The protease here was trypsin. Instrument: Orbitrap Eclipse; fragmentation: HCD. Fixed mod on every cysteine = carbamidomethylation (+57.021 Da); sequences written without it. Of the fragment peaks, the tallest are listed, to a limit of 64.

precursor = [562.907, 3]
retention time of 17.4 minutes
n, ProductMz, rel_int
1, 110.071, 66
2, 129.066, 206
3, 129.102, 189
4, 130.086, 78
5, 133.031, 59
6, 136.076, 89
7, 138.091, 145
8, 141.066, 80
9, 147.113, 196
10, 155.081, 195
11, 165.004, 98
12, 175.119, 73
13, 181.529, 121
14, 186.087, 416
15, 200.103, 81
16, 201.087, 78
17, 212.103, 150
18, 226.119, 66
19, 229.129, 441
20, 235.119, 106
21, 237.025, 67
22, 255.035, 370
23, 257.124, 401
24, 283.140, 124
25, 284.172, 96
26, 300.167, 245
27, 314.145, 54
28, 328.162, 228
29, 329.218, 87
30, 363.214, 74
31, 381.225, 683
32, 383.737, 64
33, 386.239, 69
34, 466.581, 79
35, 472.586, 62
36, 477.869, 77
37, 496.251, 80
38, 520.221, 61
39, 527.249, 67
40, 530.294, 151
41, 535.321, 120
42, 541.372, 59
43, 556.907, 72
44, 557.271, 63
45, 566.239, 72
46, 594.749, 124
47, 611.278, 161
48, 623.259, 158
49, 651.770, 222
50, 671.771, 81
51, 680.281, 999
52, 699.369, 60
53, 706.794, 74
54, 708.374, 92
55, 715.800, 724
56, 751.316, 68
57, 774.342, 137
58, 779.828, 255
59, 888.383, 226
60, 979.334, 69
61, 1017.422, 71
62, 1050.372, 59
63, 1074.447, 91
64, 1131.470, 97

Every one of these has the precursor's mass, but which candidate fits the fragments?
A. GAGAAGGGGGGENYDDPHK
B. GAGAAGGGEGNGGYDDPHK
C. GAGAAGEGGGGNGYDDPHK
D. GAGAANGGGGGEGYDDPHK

Final answer: A, GAGAAGGGGGGENYDDPHK. Matches among the b and y ions: 22 for A, 18 for B, 15 for C and 20 for D.

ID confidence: high
Ion assignments:
147.113,y1
284.172,y2
381.225,y3
496.251,y4
611.278,y5
774.342,y6
888.383,y7
1017.422,y8
1074.447,y9
1131.470,y10
566.239,y10++
594.749,y11++
623.259,y12++
651.770,y13++
680.281,y14++
715.800,y15++
751.316,y16++
779.828,y17++
520.221,y17+++
129.066,b2
186.087,b3
257.124,b4
328.162,b5
129.102,y1-H2O
130.086,y1-NH3
363.214,y3-H2O
671.771,y14-NH3++
706.794,y15-H2O++
229.129,a4
300.167,a5
556.907,precursor-H2O+++
200.103,int. AGA
235.119,int. PH
110.071,imm. H
136.076,imm. Y